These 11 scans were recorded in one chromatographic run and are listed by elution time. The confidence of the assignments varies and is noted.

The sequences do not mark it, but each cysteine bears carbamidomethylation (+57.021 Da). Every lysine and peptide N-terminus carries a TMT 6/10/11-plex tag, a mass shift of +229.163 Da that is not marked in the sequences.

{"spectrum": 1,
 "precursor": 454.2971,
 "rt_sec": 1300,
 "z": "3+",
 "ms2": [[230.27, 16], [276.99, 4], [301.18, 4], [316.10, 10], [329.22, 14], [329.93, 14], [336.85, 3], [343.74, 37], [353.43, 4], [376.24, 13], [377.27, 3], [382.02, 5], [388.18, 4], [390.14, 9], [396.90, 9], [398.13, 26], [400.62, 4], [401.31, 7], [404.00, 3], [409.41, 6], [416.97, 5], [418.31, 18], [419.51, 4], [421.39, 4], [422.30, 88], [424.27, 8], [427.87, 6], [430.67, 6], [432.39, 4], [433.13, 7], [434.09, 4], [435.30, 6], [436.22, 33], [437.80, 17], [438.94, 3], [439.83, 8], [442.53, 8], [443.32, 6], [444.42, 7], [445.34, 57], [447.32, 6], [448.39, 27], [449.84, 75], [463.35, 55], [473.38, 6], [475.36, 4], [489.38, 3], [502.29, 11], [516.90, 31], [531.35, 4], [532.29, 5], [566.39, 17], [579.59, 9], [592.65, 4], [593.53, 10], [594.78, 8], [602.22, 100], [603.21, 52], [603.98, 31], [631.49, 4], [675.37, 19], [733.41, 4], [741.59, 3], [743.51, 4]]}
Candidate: no peptide assigned

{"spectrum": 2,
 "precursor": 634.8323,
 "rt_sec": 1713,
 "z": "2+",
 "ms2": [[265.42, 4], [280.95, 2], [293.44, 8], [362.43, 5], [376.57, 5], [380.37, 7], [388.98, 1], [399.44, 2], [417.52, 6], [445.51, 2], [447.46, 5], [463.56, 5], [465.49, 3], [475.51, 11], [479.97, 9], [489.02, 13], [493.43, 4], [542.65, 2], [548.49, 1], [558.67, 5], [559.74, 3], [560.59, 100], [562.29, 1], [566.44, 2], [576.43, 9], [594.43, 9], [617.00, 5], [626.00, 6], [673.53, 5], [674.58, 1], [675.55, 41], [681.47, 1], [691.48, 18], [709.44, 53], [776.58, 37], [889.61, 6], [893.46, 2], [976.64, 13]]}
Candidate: no peptide assigned

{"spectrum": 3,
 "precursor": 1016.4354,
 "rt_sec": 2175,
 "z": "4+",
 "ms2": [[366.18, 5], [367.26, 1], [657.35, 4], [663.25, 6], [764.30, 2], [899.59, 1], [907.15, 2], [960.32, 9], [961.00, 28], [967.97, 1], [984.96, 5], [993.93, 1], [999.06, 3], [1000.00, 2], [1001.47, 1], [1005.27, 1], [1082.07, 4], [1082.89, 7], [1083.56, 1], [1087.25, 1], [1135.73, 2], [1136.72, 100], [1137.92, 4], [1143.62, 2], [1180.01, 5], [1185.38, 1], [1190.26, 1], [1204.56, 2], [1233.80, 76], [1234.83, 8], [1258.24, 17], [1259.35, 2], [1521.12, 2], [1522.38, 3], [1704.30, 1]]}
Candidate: no confident match

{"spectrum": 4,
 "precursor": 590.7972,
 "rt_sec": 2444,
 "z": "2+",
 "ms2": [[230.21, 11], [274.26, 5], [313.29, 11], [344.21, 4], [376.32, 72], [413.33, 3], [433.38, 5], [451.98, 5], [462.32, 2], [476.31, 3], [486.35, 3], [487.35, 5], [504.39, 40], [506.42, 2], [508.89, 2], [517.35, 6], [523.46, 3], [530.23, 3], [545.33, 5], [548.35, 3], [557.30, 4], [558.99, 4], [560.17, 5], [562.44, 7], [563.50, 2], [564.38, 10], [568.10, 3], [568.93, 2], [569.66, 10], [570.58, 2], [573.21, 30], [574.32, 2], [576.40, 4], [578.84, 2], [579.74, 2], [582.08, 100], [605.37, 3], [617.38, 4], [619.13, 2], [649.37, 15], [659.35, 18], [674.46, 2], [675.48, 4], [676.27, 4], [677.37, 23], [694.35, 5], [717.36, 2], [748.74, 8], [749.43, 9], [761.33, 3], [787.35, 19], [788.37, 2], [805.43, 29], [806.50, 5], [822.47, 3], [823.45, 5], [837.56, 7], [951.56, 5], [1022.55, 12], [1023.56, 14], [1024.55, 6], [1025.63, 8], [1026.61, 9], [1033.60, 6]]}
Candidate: not identified

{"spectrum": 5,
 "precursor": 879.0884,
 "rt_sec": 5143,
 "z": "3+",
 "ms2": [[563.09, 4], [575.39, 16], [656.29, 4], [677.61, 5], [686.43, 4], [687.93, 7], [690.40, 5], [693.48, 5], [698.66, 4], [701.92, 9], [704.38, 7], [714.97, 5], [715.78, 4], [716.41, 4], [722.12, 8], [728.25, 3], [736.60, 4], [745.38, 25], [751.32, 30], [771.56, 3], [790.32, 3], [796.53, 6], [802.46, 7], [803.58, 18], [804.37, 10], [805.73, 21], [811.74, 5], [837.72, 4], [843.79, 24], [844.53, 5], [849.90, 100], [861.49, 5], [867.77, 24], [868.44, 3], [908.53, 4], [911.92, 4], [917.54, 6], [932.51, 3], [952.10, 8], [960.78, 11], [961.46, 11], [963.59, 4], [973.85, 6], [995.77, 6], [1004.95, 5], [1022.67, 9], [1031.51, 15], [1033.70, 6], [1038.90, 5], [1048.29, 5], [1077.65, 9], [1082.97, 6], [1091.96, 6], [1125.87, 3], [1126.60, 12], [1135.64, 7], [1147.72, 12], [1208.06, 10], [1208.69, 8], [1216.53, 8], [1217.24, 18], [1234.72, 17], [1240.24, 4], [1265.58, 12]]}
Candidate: no reliable match

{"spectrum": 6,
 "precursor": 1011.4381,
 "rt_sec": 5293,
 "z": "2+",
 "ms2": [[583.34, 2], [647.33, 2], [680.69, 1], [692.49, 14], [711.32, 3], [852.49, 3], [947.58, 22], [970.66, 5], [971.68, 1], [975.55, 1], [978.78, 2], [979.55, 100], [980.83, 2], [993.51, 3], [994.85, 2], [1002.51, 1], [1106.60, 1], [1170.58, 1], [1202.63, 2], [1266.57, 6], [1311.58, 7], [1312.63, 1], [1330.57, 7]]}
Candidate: FSLDCPSCDM(ox)M(ox)ELR
P(correct): 0.60
Explained peaks:
- 692.49: b4
- 711.32: y5
- 852.49: b5
- 1311.58: b9
- 1330.57: y10

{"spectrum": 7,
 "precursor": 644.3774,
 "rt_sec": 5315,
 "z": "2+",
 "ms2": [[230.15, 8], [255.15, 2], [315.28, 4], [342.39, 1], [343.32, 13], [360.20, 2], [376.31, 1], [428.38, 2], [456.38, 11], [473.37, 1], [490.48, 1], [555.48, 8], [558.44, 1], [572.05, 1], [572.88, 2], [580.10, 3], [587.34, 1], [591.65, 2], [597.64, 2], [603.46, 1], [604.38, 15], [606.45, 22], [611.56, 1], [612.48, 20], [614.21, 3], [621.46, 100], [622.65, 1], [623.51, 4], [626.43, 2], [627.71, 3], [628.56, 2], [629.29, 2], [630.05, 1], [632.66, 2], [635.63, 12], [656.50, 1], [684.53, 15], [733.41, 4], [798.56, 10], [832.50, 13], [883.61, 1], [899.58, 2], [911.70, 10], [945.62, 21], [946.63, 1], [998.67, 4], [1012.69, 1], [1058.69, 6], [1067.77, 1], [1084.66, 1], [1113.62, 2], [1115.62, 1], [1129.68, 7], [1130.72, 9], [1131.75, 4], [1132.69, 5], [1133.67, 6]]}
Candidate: no reliable match

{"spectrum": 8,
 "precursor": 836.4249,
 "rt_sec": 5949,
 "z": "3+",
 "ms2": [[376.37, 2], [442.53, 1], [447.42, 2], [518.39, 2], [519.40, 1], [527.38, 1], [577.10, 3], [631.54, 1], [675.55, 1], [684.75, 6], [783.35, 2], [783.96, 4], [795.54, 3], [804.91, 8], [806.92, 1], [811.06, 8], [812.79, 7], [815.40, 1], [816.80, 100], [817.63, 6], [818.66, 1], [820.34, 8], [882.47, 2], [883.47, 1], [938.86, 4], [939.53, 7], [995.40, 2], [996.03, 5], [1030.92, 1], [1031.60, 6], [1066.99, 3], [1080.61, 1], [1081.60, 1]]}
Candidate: unknown

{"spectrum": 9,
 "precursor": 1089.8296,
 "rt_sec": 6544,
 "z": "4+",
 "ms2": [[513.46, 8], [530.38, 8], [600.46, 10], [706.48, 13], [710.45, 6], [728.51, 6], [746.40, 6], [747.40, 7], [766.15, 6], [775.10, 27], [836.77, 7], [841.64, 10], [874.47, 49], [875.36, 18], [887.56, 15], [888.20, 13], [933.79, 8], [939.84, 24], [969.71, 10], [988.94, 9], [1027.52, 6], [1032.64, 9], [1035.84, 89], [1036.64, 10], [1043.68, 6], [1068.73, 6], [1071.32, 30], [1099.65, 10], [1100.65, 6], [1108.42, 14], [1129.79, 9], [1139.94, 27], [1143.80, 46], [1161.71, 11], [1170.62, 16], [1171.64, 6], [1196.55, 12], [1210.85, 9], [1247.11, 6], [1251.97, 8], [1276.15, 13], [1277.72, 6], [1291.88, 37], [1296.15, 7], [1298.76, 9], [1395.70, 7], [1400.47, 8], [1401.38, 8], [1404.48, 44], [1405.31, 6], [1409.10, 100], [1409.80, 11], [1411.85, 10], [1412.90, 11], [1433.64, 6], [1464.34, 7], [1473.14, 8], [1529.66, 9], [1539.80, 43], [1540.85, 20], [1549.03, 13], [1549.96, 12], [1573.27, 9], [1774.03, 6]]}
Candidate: none found

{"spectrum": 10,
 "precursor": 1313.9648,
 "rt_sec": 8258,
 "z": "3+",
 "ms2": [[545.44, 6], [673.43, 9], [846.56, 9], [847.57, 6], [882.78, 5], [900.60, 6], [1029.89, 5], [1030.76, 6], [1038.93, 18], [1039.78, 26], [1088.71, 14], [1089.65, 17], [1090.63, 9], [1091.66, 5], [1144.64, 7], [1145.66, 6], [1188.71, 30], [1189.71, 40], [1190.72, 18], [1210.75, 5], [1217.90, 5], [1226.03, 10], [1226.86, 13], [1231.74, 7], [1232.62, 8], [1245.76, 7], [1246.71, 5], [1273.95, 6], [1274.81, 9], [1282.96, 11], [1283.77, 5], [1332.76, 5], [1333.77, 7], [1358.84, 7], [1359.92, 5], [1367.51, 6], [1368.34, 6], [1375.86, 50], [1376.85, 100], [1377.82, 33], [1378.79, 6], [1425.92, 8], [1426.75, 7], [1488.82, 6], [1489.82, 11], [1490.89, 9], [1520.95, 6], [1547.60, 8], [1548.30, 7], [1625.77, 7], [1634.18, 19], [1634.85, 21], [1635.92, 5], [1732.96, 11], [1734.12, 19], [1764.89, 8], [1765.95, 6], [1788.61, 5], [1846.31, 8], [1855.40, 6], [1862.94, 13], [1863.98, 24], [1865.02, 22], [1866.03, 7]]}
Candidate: no reliable match

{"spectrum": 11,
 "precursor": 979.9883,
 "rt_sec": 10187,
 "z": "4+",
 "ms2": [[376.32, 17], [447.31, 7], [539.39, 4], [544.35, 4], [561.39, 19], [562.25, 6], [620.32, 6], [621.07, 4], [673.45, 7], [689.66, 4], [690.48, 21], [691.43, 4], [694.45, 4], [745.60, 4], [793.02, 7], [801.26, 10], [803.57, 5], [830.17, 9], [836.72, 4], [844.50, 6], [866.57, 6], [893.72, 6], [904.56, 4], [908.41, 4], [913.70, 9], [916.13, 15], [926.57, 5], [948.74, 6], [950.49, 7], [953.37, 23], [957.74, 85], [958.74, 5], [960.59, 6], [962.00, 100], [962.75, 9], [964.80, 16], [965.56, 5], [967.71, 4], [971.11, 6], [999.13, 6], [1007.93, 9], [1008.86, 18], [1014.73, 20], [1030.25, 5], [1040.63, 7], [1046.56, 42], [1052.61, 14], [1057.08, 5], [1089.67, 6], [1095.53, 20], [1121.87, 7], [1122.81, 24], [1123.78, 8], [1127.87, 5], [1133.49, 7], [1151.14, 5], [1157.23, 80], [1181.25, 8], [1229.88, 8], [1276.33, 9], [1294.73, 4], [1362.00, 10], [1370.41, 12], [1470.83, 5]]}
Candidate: none found

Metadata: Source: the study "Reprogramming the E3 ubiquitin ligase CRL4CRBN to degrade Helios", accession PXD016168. The material is from Homo sapiens. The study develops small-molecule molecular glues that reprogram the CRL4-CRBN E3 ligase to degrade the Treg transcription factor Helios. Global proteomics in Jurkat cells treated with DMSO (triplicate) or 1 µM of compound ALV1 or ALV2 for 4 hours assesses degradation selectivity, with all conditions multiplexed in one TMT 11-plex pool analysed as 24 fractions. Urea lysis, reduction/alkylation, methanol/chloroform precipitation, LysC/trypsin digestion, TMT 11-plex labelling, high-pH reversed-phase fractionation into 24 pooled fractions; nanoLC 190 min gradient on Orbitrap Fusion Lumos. Sample conditions: run type: fraction series; strain: Jurkat; material: cells; health: T-cell acute lymphoblastic leukemia cell line; time: 4 hours; tmt channels: vehicle (DMSO) x3, ALV1 1 µM, ALV2 1 µM; fraction: 16. The protease used was trypsin. The fragmentation method was CID, and the measurements were made on Orbitrap Fusion Lumos. Fragment masses are of low resolution, good to about 0.5 m/z.